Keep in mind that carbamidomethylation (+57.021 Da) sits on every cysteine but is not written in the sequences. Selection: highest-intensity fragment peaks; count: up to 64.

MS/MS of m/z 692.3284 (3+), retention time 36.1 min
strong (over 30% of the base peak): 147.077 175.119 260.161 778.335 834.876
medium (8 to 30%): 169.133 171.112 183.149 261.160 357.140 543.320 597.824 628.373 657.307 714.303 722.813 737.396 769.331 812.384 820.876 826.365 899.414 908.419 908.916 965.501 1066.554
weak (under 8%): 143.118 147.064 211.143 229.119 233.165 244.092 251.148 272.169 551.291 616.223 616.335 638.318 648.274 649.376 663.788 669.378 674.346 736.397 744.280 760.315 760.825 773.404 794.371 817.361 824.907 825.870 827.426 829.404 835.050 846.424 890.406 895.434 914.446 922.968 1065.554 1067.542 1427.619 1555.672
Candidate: GKDHLSSSPGSDSGDQIFIQ
Assignment confidence: 0.90
Competing matches: none found
PTMs: none | Elemental formula: C87H135N25O34 | Precursor error: +1.5 ppm | Intensity explained: 54% | Bond coverage: 8 of 19 | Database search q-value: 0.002 | Source protein: Pyruvate dehydrogenase E1 component (aceE, Q0RFQ0) | Species: Frankia alni | Observed mass: 2073.963 Da | Termini: one end was not made by the enzyme | Residues whose order the peaks leave open: G1-L5, P9-D15
Explained peaks: {"y1": 147.077, "b16++": 778.335, "y2": 260.161, "b17++": 834.876, "b8": 812.384, "b15++": 714.303, "b16-H2O++": 769.331, "b18++ iso1": 908.916, "internal PGSD": 357.140, "b17-NH3++": 826.365, "internal IF": 261.160, "b18++": 908.419, "b18-H2O++": 899.414, "b17-H2O++": 825.870, "internal IF-CO": 233.165, "b15": 1427.619, "b8-H2O": 794.371, "b5": 551.291, "internal DQ": 244.092, "b6": 638.318, "b16": 1555.672, "b14-NH3++": 648.274, "internal HL": 251.148}

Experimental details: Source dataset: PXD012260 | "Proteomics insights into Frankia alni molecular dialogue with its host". The sample was obtained from Frankia alni ACN14a. Experimental condition: strain: ACN14a. Digestion protease: trypsin. The instrument was Q Exactive.